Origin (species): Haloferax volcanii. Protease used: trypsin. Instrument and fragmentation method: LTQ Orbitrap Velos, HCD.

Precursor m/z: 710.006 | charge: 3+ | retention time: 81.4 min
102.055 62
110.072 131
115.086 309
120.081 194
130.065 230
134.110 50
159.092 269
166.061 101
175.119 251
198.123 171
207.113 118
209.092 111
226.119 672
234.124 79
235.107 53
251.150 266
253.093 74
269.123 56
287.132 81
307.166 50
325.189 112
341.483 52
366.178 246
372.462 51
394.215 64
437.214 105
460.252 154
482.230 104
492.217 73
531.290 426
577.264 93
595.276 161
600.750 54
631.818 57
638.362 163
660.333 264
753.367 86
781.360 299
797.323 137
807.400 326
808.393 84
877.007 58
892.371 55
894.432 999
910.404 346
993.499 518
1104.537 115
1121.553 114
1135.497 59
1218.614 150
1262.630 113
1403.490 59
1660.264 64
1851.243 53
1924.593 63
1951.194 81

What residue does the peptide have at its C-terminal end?
R, that is, arginine.

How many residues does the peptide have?
Peptide length = 19 residues.

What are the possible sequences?
IHDATGWEPQVSFEAGVER (prob. 0.99)

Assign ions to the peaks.
102.055: E immonium | 110.072: H immonium | 120.081: F immonium | 159.092: W immonium | 175.119: y1 | 198.123: PQ-CO internal | 207.113: SF-CO internal | 226.119: PQ internal | 235.107: SF internal | 251.150: b2 | 253.093: HD internal | 287.132: y2-NH3 | 325.189: PQV internal | 366.178: b3 | 437.214: b4 | 460.252: y4 | 531.290: y5 | 660.333: y6 | 753.367: a7 | 781.360: b7 | 807.400: y7 | 894.432: y8 | 910.404: b8 | 993.499: y9 | 1104.537: y10-NH3 | 1121.553: y10 | 1218.614: y11

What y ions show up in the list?
y1, y4, y5, y6, y7, y8, y9, y10 and y11.